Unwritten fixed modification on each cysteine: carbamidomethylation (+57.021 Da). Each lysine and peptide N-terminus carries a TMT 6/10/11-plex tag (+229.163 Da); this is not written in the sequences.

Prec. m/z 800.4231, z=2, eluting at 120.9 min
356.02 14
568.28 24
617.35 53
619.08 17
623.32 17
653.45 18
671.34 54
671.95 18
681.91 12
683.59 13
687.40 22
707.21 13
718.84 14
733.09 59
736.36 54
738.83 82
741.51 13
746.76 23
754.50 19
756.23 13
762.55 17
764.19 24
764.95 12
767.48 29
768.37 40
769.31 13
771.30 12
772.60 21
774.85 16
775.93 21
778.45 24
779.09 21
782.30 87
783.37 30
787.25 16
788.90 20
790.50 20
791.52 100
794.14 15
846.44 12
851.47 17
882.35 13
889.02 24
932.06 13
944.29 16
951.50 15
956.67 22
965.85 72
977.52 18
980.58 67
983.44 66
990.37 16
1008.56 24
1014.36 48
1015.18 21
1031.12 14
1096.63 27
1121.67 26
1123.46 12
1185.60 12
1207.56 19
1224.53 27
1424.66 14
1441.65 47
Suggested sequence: YTEMNDLQK
ID confidence: 98%
Monoisotopic mass: 1598.8380 Da; Precursor mass error: -4.0 ppm; Explained intensity: 23%; Bonds covered: 6 of 8; Source protein: Glutathione peroxidase 1 (Gpx1, P04041); Protein positions: 54-62; Termini: one end was not made by the enzyme; Residues whose order the peaks leave open: T2-E3, N5-D6
Identified fragments:
791.52 precursor-H2O 2+
983.44 b6
736.36 b4-H2O
617.35 y3
1096.63 b7
1224.53 b8
754.50 b4
1207.56 y8
977.52 y6
623.32 b3
846.44 y5

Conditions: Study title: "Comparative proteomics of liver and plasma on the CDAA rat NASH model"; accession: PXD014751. Sample: Rattus norvegicus. Sample conditions: strain: Han Wistar (RjHan:WI); time: 12 weeks on diet; diet: CDAA and CSAA animals mixed in one TMT plex. The proteins had been digested by trypsin. Precursors were fragmented using CID; instrument: Orbitrap Fusion Lumos. Expect fragment mass errors of up to 0.5 m/z.